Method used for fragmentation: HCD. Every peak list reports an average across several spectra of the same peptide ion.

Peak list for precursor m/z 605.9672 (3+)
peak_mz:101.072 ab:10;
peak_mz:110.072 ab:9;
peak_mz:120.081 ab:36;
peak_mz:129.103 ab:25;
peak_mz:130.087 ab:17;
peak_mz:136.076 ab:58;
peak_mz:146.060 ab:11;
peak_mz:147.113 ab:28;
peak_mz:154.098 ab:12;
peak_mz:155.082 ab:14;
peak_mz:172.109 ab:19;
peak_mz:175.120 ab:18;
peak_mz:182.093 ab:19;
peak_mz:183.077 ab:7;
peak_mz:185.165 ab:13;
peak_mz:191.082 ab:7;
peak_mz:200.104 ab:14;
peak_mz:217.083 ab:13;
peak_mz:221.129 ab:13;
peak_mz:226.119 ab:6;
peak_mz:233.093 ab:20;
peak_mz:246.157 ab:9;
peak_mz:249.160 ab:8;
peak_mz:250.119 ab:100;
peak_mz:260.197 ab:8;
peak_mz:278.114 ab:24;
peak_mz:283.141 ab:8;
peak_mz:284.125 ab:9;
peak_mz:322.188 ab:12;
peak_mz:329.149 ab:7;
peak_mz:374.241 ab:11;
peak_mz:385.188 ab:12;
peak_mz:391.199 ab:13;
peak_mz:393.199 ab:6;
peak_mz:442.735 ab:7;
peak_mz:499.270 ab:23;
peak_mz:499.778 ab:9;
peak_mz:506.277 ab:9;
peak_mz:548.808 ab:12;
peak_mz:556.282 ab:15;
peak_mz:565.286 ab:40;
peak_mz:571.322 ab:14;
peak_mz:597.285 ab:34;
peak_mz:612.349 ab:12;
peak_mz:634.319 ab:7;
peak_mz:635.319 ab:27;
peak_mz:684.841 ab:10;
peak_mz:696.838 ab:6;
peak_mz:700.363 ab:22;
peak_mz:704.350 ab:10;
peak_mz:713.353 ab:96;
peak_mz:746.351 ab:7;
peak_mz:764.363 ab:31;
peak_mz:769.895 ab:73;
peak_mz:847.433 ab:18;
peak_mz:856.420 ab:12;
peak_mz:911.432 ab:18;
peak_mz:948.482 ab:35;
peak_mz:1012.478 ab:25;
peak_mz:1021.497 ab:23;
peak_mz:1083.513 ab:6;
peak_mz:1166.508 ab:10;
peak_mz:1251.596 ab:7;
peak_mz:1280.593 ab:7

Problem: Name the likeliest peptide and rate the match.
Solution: {"NYIGTGDRAETYTGGLK": 0.99}

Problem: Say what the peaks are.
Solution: y1+ = 147.113, y2+ = 260.197, y4+ = 374.241, y12++ = 634.319, y13++ = 684.841, y14++ = 713.353, y15++ = 769.895, b2+ = 278.114, b3+ = 391.199, y1-H2O+ = 129.103, y1-NH3+ = 130.087, y14-H2O++ = 704.350, a2+ = 250.119, Y immonium = 136.076

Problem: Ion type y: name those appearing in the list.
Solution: y1, y2, y4, y12, y13, y14 and y15.

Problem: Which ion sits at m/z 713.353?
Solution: Ion: y14++. m/z: 713.353. Corresponds to the last 14 residues (GTGDRAETYTGGLK), charge 2+.

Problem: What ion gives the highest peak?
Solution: mz=250.119; ion=a2+; description=the first 2 residues (NY), charge 1+, minus CO